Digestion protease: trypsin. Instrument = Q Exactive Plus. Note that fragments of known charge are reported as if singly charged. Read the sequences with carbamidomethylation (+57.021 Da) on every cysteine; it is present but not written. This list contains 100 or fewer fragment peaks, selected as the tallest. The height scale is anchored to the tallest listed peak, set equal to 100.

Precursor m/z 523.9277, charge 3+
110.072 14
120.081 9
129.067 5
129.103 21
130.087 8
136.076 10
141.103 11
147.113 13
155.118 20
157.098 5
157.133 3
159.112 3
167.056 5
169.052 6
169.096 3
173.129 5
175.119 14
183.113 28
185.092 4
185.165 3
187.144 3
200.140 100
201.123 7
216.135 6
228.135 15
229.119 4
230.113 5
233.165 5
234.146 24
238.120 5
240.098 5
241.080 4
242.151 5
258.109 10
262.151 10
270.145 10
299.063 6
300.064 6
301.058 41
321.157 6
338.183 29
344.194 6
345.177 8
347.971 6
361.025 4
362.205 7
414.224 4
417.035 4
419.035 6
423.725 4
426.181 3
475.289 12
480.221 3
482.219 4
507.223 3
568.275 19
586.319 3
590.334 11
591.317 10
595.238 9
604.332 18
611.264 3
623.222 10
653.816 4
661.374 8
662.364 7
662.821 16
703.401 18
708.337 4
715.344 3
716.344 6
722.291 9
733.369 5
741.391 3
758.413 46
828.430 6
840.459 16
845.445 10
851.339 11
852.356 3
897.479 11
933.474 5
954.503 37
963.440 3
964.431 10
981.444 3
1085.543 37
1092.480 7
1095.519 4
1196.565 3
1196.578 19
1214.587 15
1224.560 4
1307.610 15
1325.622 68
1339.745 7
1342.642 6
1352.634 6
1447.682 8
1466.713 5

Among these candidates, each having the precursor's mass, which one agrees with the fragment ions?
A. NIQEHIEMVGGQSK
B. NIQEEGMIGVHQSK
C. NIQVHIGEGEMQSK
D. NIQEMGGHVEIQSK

Answer: D

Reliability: secure
Fragment ions:
110.072,immonium H
129.103,y(1)-H2O
130.087,y(1)-NH3
147.113,y(1)
200.140,a(2)
201.123,internal-VE-CO
216.135,y(2)-H2O
228.135,b(2)
229.119,internal-VE
230.113,internal-QE-CO
234.146,y(2)
240.098,internal-QE-H2O
242.151,internal-IQ
258.109,internal-QE
338.183,b(3)-H2O
344.194,y(3)-H2O
345.177,y(3)-NH3
362.205,y(3)
475.289,y(4)
586.319,y(5)-H2O
604.332,y(5)
662.821,y(12)-H2O++
703.401,y(6)
840.459,y(7)
897.479,y(8)
954.503,y(9)
1085.543,y(10)
1196.578,y(11)-H2O
1214.587,y(11)
1325.622,y(12)-NH3
1342.642,y(12)